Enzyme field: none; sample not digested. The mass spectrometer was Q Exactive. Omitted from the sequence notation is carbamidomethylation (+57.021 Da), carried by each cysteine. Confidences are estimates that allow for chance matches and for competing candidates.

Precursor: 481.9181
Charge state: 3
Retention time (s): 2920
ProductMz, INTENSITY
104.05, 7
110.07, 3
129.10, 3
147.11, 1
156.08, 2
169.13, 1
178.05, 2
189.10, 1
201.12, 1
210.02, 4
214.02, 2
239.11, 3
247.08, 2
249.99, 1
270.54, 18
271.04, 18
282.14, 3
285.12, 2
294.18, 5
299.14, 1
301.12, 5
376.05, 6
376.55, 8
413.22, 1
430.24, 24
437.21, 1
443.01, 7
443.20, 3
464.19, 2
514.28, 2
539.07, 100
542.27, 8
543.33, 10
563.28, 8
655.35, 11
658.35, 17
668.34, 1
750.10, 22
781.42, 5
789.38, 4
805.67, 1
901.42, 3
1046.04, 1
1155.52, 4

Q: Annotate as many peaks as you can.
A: 430.24 is y4 | 543.33 is y5 | 658.35 is y6 | 789.38 is y7 | 239.11 is b2 | 443.20 is b4 | 542.27 is b5 | 655.35 is b6 | 901.42 is b8 | 413.22 is y4-NH3 | 514.28 is a5 | 104.05 is Imm-M | 110.07 is Imm-H

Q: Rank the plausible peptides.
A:
#1 THFGVLMDLPRSA	very high, 99%